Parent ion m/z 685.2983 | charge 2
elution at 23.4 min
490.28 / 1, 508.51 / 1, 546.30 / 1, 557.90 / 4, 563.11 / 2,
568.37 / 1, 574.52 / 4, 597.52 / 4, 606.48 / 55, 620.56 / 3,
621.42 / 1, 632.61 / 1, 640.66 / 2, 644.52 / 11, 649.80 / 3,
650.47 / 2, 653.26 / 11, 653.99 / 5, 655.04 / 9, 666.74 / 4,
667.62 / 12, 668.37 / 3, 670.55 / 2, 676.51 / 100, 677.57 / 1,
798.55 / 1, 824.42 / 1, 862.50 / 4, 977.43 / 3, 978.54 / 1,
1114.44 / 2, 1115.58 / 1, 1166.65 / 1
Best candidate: ASPHDM(+15.99)FSNYGK 0.99
Modified residues: oxidation on M6
Calculated mass: 1368.5769 Da
Precursor error: +3.8 ppm
Backbone bonds with an ion: 6 of 11
Measured neutral mass: 1368.582 Da
Order taken from the database: F7-K12
Matched peaks:
557.90	y9^2
606.48	y10^2
649.80	y11^2
655.04	b6
676.51	p-H2O^2
862.50	y7
977.43	y8
978.54	y8+i

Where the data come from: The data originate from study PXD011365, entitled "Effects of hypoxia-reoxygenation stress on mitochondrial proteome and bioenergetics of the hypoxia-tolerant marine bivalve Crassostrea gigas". The specimen is from Magallana gigas. Sample conditions: material: gill mitochondria. For digestion, trypsin was used. Fragmentation = CID. MS2 resolution: low (0.5 m/z tolerance).